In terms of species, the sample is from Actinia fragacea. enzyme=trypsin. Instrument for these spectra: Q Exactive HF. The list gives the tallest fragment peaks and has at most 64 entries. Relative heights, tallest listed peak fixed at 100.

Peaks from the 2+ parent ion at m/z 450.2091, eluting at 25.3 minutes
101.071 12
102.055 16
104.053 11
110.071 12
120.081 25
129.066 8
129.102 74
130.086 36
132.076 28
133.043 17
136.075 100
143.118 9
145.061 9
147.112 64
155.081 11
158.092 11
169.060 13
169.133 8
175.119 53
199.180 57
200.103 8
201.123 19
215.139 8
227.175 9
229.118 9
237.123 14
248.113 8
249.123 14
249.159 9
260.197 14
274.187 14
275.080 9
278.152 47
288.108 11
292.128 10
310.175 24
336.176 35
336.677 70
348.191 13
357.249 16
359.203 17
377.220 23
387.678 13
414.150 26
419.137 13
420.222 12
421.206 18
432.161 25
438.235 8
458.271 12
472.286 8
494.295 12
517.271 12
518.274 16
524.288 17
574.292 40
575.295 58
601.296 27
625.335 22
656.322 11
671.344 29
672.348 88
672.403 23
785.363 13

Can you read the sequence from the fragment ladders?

At charge 2+, a precursor m/z of 450.2091 gives a neutral mass of 898.404 Da.

The y series is read from the C-terminus and starts from water plus a proton (19.018):
y1 147.112: +128.094 = K
y2 278.152: +131.040 = M
y3 377.220: +99.068 = V
y4 524.288: +147.068 = F
y5 625.335: +101.047 = T
y6 785.363: +160.028 = C(+57.02)
MH+ minus the last y ion: 114.05 = N

The matched peptide reads NC[Carbamidomethyl]TFVMK and has a calculated mass of 898.404 Da.

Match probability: 99%
Assigned peaks: 104.053 (imm M), 120.081 (imm F), 129.102 (y1-H2O+), 130.086 (y1-NH3+), 133.043 (imm C(cam)), 147.112 (y1+), 275.080 (b2+), 278.152 (y2+), 377.220 (y3+), 524.288 (y4+), 625.335 (y5+), 785.363 (y6+)